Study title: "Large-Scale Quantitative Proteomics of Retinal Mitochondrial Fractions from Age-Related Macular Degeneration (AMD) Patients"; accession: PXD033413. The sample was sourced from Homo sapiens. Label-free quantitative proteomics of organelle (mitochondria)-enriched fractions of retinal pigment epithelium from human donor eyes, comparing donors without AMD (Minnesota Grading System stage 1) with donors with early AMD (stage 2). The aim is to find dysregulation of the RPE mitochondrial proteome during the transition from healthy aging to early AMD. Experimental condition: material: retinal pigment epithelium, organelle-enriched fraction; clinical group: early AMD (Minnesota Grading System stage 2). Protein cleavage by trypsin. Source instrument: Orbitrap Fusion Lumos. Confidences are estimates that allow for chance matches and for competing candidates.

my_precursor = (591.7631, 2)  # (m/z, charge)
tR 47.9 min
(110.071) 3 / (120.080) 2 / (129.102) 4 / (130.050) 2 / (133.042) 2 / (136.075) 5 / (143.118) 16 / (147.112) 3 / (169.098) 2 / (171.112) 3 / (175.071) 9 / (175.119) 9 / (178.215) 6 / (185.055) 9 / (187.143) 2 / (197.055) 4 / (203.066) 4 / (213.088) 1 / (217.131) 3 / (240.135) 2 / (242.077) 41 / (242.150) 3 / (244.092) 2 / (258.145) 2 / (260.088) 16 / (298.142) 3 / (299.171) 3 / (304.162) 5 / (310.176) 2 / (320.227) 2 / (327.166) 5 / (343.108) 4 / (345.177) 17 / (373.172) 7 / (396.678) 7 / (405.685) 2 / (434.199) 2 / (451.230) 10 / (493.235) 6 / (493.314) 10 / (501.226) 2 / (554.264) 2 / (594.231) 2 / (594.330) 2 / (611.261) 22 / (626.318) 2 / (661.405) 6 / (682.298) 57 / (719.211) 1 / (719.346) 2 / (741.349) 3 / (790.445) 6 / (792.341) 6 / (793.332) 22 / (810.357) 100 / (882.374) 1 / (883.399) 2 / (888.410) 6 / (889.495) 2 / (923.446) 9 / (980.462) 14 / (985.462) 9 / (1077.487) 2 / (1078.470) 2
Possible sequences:
- DSGIQAC[Carbamidomethyl]FER - confident
Calculated mass: 1181.5135 Da | Mass error: -1.6 ppm | Intensity explained: 78% | Bond coverage: 8 of 9 | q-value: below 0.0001 | Protein match: Guanine nucleotide-binding protein G(t) subunit alpha-1 (GNAT1, P11488) | Location: 129-138 | Protein's organism: Homo sapiens
Marked peaks: 175.119 y(1)+ | 304.162 y(2)+ | 451.230 y(3)+ | 611.261 y(4)+ | 682.298 y(5)+ | 810.357 y(6)+ | 405.685 y(6)++ | 923.446 y(7)+ | 980.462 y(8)+ | 203.066 b(2)+ | 260.088 b(3)+ | 373.172 b(4)+ | 501.226 b(5)+ | 434.199 y(3)-NH3+ | 594.231 y(4)-NH3+ | 792.341 y(6)-H2O+ | 793.332 y(6)-NH3+ | 396.678 y(6)-H2O++ | 185.055 b(2)-H2O+ | 242.077 b(3)-H2O+ | 175.071 a(2)+ | 345.177 a(4)+ | 143.118 int. GI-CO | 171.112 int. GI | 240.135 int. SGI-H2O | 242.150 int. IQ | 258.145 int. SGI | 299.171 int. GIQ | 120.080 F immonium | 133.042 C(cam) immonium